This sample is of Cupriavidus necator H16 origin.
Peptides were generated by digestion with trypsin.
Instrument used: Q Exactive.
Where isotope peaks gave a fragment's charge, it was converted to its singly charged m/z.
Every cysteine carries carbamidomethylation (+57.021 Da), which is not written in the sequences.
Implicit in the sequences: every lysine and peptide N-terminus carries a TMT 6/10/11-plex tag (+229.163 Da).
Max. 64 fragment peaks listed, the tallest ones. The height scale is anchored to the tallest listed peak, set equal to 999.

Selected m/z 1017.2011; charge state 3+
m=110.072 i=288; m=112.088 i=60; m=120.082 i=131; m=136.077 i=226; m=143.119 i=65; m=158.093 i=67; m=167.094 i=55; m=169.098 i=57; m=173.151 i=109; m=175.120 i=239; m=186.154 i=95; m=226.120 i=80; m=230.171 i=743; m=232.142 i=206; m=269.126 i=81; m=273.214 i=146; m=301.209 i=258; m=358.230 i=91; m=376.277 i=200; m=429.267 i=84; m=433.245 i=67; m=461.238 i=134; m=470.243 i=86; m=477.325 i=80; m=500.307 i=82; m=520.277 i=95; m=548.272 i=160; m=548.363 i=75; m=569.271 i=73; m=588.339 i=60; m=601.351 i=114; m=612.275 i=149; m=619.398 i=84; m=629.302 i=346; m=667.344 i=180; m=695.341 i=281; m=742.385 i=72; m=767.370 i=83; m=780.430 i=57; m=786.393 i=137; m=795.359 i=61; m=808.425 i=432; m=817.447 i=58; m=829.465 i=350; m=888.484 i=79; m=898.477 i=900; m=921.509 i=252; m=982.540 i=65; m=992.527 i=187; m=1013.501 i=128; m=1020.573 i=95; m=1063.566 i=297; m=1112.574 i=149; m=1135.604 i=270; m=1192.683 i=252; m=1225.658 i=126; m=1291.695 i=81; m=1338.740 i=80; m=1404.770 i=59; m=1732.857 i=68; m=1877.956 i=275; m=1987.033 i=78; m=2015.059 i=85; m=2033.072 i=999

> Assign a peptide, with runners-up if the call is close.
- QAATLDYAPPFQMGHPLSFEAATK (prob. 0.99)

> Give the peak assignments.
376.277 [y1+]; 477.325 [y2+]; 548.363 [y3+]; 619.398 [y4+]; 982.540 [y7+]; 1192.683 [y9+]; 1987.033 [y16+]; 358.230 [b1+]; 429.267 [b2+]; 500.307 [b3+]; 601.351 [b4+]; 829.465 [b6+]; 992.527 [b7+]; 1063.566 [b8+]; 470.243 [int PPFQ]; 110.072 [immonium H]; 120.082 [immonium F]; 136.077 [immonium Y]; 230.171 [tag ion]

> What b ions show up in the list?
b1, b2, b3, b4, b6, b7 and b8.